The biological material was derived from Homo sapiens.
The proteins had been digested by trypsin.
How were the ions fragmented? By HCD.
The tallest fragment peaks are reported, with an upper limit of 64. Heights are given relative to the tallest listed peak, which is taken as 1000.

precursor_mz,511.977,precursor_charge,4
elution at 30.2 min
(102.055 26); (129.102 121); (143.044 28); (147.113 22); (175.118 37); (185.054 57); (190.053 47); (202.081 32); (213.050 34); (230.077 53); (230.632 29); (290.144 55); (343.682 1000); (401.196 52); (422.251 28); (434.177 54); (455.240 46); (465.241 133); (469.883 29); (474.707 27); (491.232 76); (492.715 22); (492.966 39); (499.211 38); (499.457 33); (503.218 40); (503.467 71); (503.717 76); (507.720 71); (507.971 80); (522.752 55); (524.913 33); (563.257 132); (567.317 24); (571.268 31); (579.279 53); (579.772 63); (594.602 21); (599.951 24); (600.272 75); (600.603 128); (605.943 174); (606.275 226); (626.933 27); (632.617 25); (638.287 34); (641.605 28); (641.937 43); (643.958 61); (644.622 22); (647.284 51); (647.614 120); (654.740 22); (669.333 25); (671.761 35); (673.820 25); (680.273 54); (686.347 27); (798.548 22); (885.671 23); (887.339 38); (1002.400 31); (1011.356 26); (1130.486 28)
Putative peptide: DNQDREENDKDPERER - high
Calculated mass: 2043.8842 Da
Backbone bonds with an ion: 11 of 15
From protein: Eukaryotic translation initiation factor 3 subunit A (EIF3A, Q14152)
Location: 1212-1227
Species: Homo sapiens
Order not shown by the fragments: R5-E7, P12-E13, R14-E15
Peak identities: 175.12 y1 +R; 230.63 y3²⁺ +RE; 686.35 y5 +PE; 343.68 y5²⁺; 401.20 y6²⁺ +D; 465.24 y7²⁺ +K; 522.75 y8²⁺ +D; 579.77 y9²⁺ +N; 524.91 y12³⁺ +REE; 563.26 y13³⁺ +D; 605.94 y14³⁺ +Q; 643.96 y15³⁺ +N; 230.08 b2 +DN; 887.34 b7; 680.27 b11²⁺; 669.33 y5-NH3; 571.27 y9-NH3²⁺; 213.05 b2-NH3; 671.76 b11-NH3²⁺; 202.08 a2; 507.72 parent-NH3⁴⁺; 102.06 imm E; 507.97 parent-NH3⁴⁺ isotope; 606.28 y14³⁺ isotope